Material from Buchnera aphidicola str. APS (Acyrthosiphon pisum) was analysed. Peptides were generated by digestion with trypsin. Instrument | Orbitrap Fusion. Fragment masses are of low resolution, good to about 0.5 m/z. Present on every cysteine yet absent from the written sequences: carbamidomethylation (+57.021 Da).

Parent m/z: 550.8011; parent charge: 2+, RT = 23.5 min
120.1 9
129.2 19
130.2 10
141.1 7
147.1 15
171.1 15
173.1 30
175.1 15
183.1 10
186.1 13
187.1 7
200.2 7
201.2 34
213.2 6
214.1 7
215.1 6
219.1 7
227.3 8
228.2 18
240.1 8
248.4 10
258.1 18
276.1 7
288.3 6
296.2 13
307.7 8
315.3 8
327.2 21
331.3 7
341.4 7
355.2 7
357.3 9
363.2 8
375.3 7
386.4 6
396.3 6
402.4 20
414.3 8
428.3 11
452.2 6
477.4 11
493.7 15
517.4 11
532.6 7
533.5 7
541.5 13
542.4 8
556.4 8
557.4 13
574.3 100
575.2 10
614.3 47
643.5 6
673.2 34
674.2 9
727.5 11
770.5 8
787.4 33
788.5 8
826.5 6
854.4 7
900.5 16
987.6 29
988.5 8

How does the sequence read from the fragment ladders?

Converting the precursor at m/z 550.8011 (2+) to neutral mass gives 1099.588 Da.

For the y series, read from the C-terminus and start from water plus a proton (19.018):
y1 147.1: +128.1 = K/Q
y3 363.2: +216.1 = tentatively D + T, or E + S, order unknown
y4 477.4: +114.2 = N
y5 574.3: +96.9 = P
y6 673.2: +98.9 = V
y7 787.4: +114.2 = N
y8 900.5: +113.1 = L/I
y9 987.6: +87.1 = S
Delta mass, final y ion to intact peptide (MH+): 113.0 = L/I

Reading the b ions from the N-terminus, with a proton (1.007) as the start:
b2 201.2: +200.2 = tentatively A + E, or L/I + S, or T + V, order unknown
b4 428.3: +227.1 = tentatively A + R, or K/Q + V, or L/I + N, order unknown

So far the sequence reads LSLNVPN[216.1](K/Q), with masses in place of the unread parts. L stands for leucine or isoleucine, which have the same mass.

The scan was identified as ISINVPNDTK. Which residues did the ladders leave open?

DT weighs 216.075, for the gap of 216.1.
Whole peptide: calculated 1099.587 Da, measured 1099.588.

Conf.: confident, 99%
Interpreted peaks: 129.2 = y1-H2O, 147.1 = y1, 173.1 = a2, 183.1 = b2-H2O, 201.2 = b2, 296.2 = b3-H2O, 363.2 = y3, 428.3 = b4, 477.4 = y4, 556.4 = y5-H2O, 557.4 = y5-NH3, 574.3 = y5, 575.2 = y5 isotope, 673.2 = y6, 674.2 = y6 isotope, 770.5 = y7-NH3, 787.4 = y7, 788.5 = y7 isotope, 900.5 = y8, 987.6 = y9, 988.5 = y9 isotope